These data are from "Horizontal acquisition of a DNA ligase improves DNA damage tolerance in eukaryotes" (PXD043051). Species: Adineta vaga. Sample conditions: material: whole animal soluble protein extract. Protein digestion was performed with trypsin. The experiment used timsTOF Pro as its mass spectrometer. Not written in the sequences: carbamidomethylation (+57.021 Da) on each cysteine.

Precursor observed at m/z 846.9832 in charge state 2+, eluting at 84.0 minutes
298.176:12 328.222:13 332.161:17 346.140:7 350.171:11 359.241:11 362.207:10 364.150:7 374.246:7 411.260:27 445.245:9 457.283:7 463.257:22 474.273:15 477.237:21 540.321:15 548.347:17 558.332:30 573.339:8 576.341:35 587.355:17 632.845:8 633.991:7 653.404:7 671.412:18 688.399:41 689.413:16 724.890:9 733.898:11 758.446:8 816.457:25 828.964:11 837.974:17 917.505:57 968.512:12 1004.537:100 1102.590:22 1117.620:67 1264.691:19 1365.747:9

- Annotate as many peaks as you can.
  359.241 (y3 +ALR) | 474.273 (y4 +D) | 587.355 (y5 +L) | 688.399 (y6 +T) | 816.457 (y7 +Q) | 917.505 (y8 +T) | 1004.537 (y9 +S) | 1117.620 (y10 +L) | 1264.691 (y11 +F) | 632.845 (y11 2+) | 1365.747 (y12 +T) | 733.898 (y13 2+ +T) | 328.222 (b3 +LLT) | 576.341 (b5 +TF) | 724.890 (y13-H2O 2+) | 411.260 (b4-H2O) | 558.332 (b5-H2O) | 671.412 (b6-H2O) | 758.446 (b7-H2O) | 548.347 (a5) | 837.974 (prec-H2O 2+) | 332.161 (internal TTF-H2O) | 350.171 (internal TTF) | 362.207 (internal TFL) | 463.257 (internal LTTF)

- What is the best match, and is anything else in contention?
  LLTTFLSTQTLDALR
Probability correct: 0.99

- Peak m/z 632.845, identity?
  The signal at m/z 632.845 corresponds to y11 2+, namely the last 11 residues (FLSTQTLDALR), charge 2+.

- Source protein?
  Nuclear pore complex protein (EDS130_LOCUS21642, A0A815GIW7, Adineta ricciae), residues 581 to 595; the same sequence is also encoded elsewhere (other genes: 7).